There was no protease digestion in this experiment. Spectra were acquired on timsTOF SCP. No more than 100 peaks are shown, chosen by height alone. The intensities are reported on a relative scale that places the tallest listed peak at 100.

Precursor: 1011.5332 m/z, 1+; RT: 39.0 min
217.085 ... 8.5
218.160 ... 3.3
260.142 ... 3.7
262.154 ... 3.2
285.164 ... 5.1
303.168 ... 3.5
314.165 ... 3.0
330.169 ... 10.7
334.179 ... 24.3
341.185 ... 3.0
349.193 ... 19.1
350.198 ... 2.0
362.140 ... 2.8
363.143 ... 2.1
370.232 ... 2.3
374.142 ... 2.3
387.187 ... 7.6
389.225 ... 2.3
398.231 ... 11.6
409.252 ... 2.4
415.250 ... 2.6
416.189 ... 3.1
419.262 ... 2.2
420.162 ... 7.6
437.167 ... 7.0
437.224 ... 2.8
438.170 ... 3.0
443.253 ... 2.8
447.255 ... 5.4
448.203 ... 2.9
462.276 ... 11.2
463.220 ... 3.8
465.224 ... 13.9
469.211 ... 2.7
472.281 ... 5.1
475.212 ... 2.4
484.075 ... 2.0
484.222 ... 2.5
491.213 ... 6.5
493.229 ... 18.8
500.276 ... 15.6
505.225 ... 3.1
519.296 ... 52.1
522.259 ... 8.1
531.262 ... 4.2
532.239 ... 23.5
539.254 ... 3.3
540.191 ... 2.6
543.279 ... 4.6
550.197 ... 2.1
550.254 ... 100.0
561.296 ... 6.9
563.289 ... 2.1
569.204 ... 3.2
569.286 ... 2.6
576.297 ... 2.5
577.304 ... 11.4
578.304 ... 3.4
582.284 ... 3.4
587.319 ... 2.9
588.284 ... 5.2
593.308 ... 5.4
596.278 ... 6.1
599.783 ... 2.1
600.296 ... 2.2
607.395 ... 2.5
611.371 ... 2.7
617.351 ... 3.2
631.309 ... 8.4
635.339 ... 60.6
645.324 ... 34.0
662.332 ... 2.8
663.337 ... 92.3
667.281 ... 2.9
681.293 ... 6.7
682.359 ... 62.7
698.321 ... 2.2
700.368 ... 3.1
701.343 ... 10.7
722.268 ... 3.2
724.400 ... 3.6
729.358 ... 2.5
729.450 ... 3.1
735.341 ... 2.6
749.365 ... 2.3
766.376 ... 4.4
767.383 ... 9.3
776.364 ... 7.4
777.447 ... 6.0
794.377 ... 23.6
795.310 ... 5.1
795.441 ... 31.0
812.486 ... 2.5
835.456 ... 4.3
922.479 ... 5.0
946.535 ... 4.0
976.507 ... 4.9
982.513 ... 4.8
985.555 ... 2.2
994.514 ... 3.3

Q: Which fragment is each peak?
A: 349.193 (y_3 +MKA), 462.276 (y_4 +L), 519.296 (y_5 +G), 682.359 (y_6 +Y), 795.441 (y_7 +I), 217.085 (b_2 +SE), 330.169 (b_3 +I), 493.229 (b_4 +Y), 550.254 (b_5 +G), 663.337 (b_6 +L), 794.377 (b_7 +M), 922.479 (b_8 +K), 475.212 (b_4-H2O), 532.239 (b_5-H2O), 645.324 (b_6-H2O), 776.364 (b_7-H2O), 522.259 (a_5), 635.339 (a_6), 766.376 (a_7), 994.514 (prec-NH3), 260.142 (internal MK), 334.179 (internal IYG), 447.255 (internal IYGL), 463.220 (internal EIYG), 465.224 (internal YGLM), 350.198 (y_3 13C)

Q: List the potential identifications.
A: SEIYGLMKA (confidence 0.99)